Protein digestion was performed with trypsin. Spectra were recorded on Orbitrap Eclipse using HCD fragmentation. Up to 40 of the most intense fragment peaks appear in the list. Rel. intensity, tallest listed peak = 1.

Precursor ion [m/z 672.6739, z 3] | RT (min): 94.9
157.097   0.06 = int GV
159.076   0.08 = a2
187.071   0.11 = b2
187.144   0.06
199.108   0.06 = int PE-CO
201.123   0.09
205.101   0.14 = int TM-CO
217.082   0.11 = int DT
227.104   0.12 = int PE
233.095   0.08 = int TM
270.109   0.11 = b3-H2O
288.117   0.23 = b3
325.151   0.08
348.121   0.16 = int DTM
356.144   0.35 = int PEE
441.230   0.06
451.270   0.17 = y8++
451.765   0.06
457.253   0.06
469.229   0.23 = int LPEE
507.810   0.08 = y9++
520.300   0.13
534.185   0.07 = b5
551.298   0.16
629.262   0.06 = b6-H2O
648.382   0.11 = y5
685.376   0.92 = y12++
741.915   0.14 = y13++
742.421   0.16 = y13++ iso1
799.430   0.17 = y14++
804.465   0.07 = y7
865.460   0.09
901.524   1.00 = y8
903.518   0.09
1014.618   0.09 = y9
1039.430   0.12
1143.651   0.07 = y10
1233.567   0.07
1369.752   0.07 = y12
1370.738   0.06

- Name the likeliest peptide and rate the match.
  ADTMDLPEELPGVKPFTR [almost certain, 99%]

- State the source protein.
  Methylmalonyl-CoA mutase, mitochondrial (Mmut, A0A061ILK7), residues 74 to 91; it is shared, with other genes numbering 1.

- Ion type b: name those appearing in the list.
  b2, b3 and b5.

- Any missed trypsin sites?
  Missed cleavages: none.